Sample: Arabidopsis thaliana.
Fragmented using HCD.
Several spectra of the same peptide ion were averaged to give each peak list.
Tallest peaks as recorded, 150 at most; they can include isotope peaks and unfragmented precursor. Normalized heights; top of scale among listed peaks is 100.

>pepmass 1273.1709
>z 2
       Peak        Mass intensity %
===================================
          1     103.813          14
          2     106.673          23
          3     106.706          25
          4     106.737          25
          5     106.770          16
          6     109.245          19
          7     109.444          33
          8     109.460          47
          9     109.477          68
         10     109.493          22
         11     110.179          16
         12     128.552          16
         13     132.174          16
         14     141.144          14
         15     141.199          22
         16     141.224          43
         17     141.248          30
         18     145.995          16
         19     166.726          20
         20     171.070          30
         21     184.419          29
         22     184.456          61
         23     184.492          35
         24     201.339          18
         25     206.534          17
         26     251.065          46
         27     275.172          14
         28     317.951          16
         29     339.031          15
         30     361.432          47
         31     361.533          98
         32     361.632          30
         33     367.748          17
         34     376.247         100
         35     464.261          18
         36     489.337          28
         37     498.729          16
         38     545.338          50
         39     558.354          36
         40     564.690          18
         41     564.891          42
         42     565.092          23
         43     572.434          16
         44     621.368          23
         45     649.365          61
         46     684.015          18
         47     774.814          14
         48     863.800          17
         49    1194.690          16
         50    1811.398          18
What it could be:
1) (+304.21)-AIC(+57.02)IVHNETATGVTNDISAVR: 0.60
Labelled peaks:
545.338: y5
376.247: b1
489.337: b2
649.365: b3
621.368: a3